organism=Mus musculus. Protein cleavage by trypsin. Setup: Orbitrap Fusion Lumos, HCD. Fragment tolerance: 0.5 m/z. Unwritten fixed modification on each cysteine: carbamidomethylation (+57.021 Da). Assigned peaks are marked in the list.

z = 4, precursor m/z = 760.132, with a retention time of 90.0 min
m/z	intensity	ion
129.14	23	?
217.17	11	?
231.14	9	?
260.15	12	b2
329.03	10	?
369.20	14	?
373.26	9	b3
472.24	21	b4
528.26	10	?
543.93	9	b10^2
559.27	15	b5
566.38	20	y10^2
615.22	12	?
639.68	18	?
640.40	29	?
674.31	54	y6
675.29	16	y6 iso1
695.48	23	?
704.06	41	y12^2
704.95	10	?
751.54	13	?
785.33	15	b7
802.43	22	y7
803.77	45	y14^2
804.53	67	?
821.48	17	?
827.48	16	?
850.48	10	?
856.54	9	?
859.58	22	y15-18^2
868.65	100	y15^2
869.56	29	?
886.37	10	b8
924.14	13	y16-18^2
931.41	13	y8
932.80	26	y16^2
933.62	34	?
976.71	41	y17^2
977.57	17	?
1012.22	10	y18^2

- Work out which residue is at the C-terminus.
  Arginine (R).

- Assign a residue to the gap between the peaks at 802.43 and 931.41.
  Peak-to-peak difference 128.98; matches glutamate (E), residue mass 129.04.

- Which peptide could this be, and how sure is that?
  MKLVSPETEASEESLQFSLEKPTTAER
Chance of being right: 99%
Alternative assignments: none

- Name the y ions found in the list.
  y6, y7, y8, y10, y12, y14, y15, y16, y17 and y18.

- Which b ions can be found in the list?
  b2, b3, b4, b5, b7, b8 and b10.